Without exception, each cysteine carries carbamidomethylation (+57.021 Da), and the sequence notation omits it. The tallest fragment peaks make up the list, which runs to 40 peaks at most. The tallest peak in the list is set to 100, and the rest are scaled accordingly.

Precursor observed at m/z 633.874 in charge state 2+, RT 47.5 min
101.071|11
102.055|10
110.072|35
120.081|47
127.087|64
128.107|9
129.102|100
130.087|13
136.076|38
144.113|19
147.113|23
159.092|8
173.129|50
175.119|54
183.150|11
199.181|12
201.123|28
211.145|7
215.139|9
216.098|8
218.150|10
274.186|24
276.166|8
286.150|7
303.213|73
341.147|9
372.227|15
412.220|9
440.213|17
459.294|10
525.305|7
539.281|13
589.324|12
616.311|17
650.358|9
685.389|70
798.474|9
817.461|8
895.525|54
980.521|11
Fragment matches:
mz,ion
147.113,y1
459.294,y4
685.389,y6
798.474,y7
895.525,y8
201.123,b2
372.227,b3
129.102,y1-H2O
130.087,y1-NH3
525.305,y9-NH3++
173.129,a2
341.147,internal PEN
440.213,internal PENV
539.281,internal PENVV
102.055,imm. E
Peptide: TVK(+43.01)PIPENVVK
Certainty: fairly confident
Also possible: nothing close
PTMs: carbamylation on K3 | Intensity explained: 45% | Bond coverage: 6 of 10 | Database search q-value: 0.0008 | Source protein: Constitutive coactivator of PPAR-gamma-like protein 1 (DPMN_118690, A0A9D4JLZ0) | Protein positions: 267-277 | Observed mass: 1265.733 Da

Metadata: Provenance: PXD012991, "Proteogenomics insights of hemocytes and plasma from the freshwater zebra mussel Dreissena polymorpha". The sample was sourced from Dreissena polymorpha. Proteolytic enzyme: trypsin. Measurements were performed with Q Exactive as the instrument.